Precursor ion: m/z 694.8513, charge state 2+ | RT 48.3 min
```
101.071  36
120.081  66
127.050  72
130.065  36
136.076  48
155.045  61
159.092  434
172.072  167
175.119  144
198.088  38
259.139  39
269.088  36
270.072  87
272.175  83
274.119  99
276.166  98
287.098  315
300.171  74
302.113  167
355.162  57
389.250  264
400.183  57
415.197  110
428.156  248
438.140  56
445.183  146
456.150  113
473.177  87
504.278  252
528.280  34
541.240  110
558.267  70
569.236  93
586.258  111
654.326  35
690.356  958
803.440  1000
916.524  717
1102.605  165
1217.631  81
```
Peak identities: 175.119 y(1), 276.166 y(2), 389.250 y(3), 504.278 y(4), 690.356 y(5), 803.440 y(6), 916.524 y(7), 1102.605 y(8), 1217.631 y(9), 172.072 b(2), 287.098 b(3), 473.177 b(4), 586.258 b(5), 259.139 y(2)-NH3, 155.045 b(2)-NH3, 269.088 b(3)-H2O, 270.072 b(3)-NH3, 456.150 b(4)-NH3, 569.236 b(5)-NH3, 445.183 a(4), 558.267 a(5), 272.175 internal WL-CO, 274.119 internal DW-CO, 300.171 internal WL, 302.113 internal DW, 415.197 internal DWL, 528.280 internal DWLI, 159.092 W immonium
Assignment: GNDWLIWDITR (confidence 0.99)
PTMs: none
Molecular formula: C64H93N17O18
Calculated monoisotopic mass: 1387.6884 Da
Explained intensity: 88%
Bonds covered: 9 of 10
From protein: Nucleoporin Nup37 (NUP37, Q8NFH4)
Stretches of unproven order: G1-N2

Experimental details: Material from Homo sapiens was analysed. Experimental condition: run type: fraction series; strain: Hep3B; material: cells; health: hepatocellular carcinoma; method: Q Exactive, data-dependent LC-MS/MS; fraction: fraction 13. Fragmentation mode: HCD.